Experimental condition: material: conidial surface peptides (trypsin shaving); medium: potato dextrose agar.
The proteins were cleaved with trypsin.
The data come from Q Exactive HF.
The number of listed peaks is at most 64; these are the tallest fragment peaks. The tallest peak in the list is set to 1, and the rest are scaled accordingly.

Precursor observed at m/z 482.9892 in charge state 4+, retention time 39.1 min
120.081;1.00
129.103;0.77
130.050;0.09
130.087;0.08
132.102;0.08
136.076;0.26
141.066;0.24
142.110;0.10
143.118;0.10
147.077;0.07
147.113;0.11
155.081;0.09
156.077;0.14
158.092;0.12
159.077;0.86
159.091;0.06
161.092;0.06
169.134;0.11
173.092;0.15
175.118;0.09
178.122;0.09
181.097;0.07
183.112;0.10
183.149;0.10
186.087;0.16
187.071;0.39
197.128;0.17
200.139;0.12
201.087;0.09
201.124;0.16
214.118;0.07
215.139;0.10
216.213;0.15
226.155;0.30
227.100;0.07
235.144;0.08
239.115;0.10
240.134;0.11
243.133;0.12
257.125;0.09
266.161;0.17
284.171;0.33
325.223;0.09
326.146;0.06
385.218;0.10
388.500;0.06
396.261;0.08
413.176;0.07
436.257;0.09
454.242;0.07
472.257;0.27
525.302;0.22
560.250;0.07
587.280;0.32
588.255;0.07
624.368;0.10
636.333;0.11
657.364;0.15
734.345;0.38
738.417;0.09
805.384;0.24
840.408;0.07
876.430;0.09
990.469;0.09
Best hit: DAEPKVAEVNAAFDSTHK - 99%
Modified residues: none | Formula: C83H129N23O30 | Protein: Hydrophobic surface binding protein A-domain-containing protein (ALT_0314, A0AAN6BRX2) | Observed mass: 1927.928 Da
Fragment matches:
120.08 → imm(F)
129.10 → y1-H2O
130.09 → y1-NH3
147.11 → y1
158.09 → NA-CO internal
159.08 → a2
173.09 → AE-CO internal
186.09 → NA internal
187.07 → b2
201.09 → AE internal
214.12 → VN internal
226.16 → PK internal
227.10 → EP internal
239.12 → TH internal
257.13 → NAA internal
266.16 → y2-H2O
284.17 → y2
325.22 → PKV internal
326.15 → STH internal
385.22 → y3
396.26 → PKVA internal
454.24 → y4-H2O
472.26 → y4
525.30 → PKVAE internal
587.28 → y5
624.37 → PKVAEV internal
734.35 → y6
805.38 → y7
840.41 → b8
876.43 → y8
990.47 → y9